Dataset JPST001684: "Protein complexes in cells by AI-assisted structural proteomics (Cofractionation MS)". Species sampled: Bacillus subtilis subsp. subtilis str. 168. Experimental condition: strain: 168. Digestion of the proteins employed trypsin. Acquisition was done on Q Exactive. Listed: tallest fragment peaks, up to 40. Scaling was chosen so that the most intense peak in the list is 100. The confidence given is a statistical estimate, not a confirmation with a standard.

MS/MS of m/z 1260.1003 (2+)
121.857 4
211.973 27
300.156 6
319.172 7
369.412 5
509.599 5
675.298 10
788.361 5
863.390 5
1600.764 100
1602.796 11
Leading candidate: IDAVEM[+15.9949]LMPALQQAETWQESGR
Estimated confidence: 0.50
Not ruled out: IDAVEMLM[+15.9949]PALQQAETWQESGR (confidence 0.05)
Same sequence; the site is what is uncertain.
Identified fragments, assuming the first: y3 +SGR 319.172, y7 863.390, y14 1600.764, b3 +IDA 300.156, b6 +VEM[+15.9949] 675.298